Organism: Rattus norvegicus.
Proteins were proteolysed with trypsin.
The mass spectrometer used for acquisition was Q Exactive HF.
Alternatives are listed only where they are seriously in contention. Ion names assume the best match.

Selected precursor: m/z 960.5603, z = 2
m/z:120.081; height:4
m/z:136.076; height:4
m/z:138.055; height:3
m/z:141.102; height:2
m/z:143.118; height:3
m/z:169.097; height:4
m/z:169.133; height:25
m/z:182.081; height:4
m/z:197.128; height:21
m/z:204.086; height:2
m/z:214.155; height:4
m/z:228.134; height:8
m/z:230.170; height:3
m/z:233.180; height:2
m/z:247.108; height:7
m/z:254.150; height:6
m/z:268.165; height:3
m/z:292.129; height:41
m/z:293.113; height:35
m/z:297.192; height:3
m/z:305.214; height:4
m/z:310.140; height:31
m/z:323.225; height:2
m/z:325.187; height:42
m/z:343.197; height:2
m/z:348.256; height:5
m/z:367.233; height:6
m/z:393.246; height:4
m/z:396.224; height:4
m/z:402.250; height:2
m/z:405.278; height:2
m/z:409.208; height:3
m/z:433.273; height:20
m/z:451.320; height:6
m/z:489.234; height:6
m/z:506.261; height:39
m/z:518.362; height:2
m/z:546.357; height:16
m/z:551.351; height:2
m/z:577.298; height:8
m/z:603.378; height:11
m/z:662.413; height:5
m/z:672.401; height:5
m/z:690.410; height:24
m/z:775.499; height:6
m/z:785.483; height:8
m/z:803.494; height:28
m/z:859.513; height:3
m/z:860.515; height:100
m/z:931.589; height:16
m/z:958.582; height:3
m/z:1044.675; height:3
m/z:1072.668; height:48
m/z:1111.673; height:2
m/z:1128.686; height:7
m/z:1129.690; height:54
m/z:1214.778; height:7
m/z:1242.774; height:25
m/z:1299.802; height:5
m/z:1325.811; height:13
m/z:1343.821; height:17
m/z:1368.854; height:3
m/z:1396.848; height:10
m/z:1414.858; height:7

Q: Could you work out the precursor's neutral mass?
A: Multiplying (m/z − 1.00728) by 2 gives a neutral mass of 1919.106 Da.

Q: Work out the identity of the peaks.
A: 182.081 -> y1 +Y, 310.140 -> y2 +Q, 409.208 -> y3 +V, 506.261 -> y4 +P, 577.298 -> y5 +A, 433.273 -> b1 +(tmtpro)-Q, 546.357 -> b2 +L, 603.378 -> b3 +G, 690.410 -> b4 +S, 803.494 -> b5 +L, 860.515 -> b6 +G, 1072.668 -> b8 +VL, 1129.690 -> b9 +G, 1242.774 -> b10 +I, 1343.821 -> b11 +T, 1414.858 -> b12 +A, 292.129 -> y2-H2O, 293.113 -> y2-NH3, 489.234 -> y4-NH3, 672.401 -> b4-H2O, 785.483 -> b5-H2O, 1111.673 -> b9-H2O, 1325.811 -> b11-H2O, 1396.848 -> b12-H2O, 405.278 -> a1, 518.362 -> a2, 662.413 -> a4, 775.499 -> a5, 1044.675 -> a8, 1214.778 -> a10, 141.102 -> int(AP-CO), 169.097 -> int(AP), 169.133 -> int(PV-CO), 197.128 -> int(PV), 228.134 -> int(VQ), 268.165 -> int(APV), 325.187 -> int(PVQ), 343.197 -> int(GITA), 396.224 -> int(APVQ), 136.076 -> Y immonium, 305.214 -> whole tag

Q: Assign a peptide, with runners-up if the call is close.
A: (tmtpro)-QLGSLGVLGITAPVQY
Conf.: 0.99

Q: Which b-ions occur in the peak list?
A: b1, b2, b3, b4, b5, b6, b8, b9, b10, b11 and b12.